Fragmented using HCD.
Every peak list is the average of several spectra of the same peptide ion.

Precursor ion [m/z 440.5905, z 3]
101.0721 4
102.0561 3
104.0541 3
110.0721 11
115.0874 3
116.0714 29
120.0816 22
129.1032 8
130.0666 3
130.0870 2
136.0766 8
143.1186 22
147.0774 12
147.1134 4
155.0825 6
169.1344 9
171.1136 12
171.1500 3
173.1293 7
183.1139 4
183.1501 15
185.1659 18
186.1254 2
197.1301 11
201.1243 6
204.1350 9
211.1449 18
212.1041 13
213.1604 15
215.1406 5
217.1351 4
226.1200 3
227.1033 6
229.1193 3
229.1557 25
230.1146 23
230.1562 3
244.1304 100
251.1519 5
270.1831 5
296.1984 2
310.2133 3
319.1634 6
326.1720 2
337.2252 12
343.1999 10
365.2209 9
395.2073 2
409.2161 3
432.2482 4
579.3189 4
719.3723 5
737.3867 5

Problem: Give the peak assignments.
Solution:
y1 +K: 147.1134
y2 +G: 204.1350
y3 +D: 319.1634
y4 +L: 432.2482
y5 +F: 579.3189
y7 +GT: 737.3867
b2 +AV: 171.1136
b3 +V: 270.1831
y1-H2O: 129.1032
y1-NH3: 130.0870
y2-H2O: 186.1254
y7-H2O: 719.3723
a2: 143.1186
imm. F: 120.0816

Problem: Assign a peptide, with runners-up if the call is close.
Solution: AVVLTVGTFLDGK [99%]

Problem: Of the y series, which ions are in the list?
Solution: y1, y2, y3, y4, y5 and y7.

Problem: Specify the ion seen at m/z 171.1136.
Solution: The ion b2 accounts for m/z 171.1136: the first 2 residues (AV), charge 1+.

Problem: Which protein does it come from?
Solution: tRNA uridine 5-carboxymethylaminomethyl modification enzyme MnmG (mnmG, P0A6U3), residues 150 to 162.